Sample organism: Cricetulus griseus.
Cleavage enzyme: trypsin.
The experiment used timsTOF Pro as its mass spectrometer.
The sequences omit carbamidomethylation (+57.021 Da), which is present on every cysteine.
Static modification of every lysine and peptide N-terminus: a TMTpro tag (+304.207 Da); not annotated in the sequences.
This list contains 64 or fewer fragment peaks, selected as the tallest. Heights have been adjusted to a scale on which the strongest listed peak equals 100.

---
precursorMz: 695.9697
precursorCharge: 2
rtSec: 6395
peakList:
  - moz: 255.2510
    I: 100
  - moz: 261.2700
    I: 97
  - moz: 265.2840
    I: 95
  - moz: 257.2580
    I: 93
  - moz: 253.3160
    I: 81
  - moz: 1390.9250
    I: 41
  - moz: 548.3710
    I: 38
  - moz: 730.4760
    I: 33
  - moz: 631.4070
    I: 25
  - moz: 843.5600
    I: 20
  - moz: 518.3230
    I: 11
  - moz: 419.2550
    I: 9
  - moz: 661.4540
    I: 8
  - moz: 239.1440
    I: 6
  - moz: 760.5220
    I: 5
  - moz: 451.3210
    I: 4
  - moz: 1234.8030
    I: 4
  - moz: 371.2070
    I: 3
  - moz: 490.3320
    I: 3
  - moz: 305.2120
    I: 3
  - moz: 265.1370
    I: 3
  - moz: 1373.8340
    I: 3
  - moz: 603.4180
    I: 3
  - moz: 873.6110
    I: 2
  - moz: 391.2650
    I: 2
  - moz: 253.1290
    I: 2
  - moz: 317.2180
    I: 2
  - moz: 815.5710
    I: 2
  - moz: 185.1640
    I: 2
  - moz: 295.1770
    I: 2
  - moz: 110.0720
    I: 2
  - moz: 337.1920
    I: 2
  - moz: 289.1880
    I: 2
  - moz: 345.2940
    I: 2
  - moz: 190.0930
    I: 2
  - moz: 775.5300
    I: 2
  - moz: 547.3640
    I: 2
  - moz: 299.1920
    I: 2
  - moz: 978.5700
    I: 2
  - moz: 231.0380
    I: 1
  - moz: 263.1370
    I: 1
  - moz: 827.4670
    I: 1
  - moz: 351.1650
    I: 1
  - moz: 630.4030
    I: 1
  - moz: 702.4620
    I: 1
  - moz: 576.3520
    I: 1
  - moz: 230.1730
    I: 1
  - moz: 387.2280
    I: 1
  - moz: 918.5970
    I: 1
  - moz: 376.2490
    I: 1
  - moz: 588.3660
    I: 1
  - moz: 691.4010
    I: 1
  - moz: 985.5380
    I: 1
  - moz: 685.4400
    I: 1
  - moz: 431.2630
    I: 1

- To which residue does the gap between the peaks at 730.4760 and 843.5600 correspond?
  The two peaks differ by 113.0840; this matches leucine or isoleucine (L/I), residue mass 113.0841.

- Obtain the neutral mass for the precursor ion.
  Applying (m/z − 1.00728) × 2 yields 1389.925 Da.

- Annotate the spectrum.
  y1 = 451.3210, y2 = 548.3710, y3 = 661.4540, y4 = 760.5220, y5 = 873.6110, b1 = 419.2550, b2 = 518.3230, b3 = 631.4070, b4 = 730.4760, b5 = 843.5600, a1 = 391.2650, a2 = 490.3320, a3 = 603.4180, prec = 1390.9250, whole tag = 305.2120

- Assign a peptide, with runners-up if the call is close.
  NVIVIPK
Chance of being right: 98%

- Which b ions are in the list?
  b1, b2, b3, b4 and b5.

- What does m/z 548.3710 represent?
  The ion y2 gives the peak at m/z 548.3710; it corresponds to the last 2 residues (PK), charge 1+.

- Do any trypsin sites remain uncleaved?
  None were missed.

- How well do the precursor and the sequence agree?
  m/z calculated: 695.9675. Resulting error: +3.1 ppm.